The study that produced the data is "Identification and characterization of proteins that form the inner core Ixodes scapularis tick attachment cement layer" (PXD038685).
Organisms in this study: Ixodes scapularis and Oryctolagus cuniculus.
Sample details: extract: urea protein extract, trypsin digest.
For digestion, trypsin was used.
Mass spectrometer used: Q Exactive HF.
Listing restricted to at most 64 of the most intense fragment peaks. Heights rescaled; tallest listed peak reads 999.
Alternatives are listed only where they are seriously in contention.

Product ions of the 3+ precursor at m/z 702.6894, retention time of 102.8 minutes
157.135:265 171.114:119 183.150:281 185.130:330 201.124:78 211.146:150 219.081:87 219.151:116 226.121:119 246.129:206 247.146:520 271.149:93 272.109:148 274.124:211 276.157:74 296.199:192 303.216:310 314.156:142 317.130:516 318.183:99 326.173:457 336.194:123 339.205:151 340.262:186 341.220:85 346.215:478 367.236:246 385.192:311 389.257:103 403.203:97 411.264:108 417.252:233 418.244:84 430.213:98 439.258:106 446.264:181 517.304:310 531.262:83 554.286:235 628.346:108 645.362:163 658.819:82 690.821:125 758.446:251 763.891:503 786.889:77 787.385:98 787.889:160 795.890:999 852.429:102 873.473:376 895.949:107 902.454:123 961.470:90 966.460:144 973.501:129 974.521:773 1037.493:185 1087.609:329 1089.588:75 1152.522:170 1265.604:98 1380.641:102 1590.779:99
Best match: IAMSIPIDIDAGM(ox)NMVDRK
Probability: 55%
Next best: IAMSIPIDIDAGMNM(ox)VDRK 45%
Source protein: Putative vitellogenin-1 (A0A4D5RFE2); Protein positions: 499-517; Protein's organism: Ixodes scapularis
Annotated peaks for the leading candidate:
m/z 795.890: y14^2+
m/z 763.891: y14-64^2+
m/z 326.173: internal-PID
m/z 185.130: b2
m/z 385.192: b4-18
m/z 303.216: y2
m/z 157.135: a2
m/z 554.286: internal-PIDID
m/z 1037.493: y9
m/z 1152.522: y10
m/z 787.889: y14-18^2+ M+2
m/z 966.460: y8
m/z 973.501: y9-64
m/z 690.821: y12^2+
m/z 902.454: y8-64
m/z 411.264: internal-SIPI
m/z 895.949: y16^2+
m/z 439.258: internal-IPID
m/z 852.429: y15^2+
m/z 1380.641: y12
m/z 1590.779: y14
m/z 787.385: y14-18^2+ M+1
m/z 1265.604: y11
m/z 403.203: b4
m/z 961.470: y17^2+
m/z 418.244: y3
m/z 658.819: y12-64^2+
m/z 786.889: y14-18^2+